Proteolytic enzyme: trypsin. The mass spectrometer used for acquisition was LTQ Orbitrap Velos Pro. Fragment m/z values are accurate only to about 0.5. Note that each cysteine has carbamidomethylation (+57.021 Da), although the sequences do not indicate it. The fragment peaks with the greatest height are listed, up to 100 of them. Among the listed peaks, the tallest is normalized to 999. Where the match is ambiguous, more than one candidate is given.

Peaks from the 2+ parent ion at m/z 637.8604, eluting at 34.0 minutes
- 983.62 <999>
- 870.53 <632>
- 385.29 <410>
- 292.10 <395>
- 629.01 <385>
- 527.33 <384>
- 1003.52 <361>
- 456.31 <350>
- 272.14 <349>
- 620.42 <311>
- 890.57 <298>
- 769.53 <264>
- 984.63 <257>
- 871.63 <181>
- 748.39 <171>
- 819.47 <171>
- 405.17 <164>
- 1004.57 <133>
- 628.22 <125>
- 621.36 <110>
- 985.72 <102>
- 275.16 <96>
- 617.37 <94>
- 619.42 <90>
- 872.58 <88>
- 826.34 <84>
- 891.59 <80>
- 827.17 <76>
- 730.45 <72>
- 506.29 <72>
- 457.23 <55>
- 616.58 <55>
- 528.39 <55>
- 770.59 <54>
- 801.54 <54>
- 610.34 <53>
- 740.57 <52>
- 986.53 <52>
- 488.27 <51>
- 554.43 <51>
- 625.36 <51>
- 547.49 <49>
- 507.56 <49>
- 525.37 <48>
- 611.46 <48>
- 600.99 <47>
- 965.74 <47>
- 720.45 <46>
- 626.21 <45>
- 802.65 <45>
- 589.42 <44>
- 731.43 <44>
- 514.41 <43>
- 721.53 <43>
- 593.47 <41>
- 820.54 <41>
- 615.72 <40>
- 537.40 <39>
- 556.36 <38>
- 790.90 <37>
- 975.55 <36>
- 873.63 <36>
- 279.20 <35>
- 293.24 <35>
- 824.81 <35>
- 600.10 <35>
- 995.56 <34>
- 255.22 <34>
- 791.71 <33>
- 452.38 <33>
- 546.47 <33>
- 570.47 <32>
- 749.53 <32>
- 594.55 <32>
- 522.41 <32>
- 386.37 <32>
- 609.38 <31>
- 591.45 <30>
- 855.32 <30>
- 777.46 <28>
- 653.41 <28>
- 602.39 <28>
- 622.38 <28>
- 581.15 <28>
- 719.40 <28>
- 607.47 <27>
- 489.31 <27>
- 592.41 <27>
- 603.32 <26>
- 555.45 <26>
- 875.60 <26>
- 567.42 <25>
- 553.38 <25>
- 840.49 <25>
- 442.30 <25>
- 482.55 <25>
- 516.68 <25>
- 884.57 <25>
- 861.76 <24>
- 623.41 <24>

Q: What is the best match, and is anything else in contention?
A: YQLTELAALPR (confident)

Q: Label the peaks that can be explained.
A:
272.14 y2
275.16 b2-NH3
292.10 b2
385.29 y3
386.37 y3 isotope
405.17 b3
456.31 y4
457.23 y4 isotope
488.27 b4-H2O
506.29 b4
527.33 y5
528.39 y5 isotope
617.37 b5-H2O
629.01 precursor-H2O^2+
730.45 b6-H2O
748.39 b6
749.53 b6 isotope
769.53 y7
770.59 y7 isotope
819.47 b7
820.54 b7 isotope
870.53 y8
871.63 y8 isotope
890.57 b8
891.59 b8 isotope
983.62 y9
984.63 y9 isotope
1003.52 b9
1004.57 b9 isotope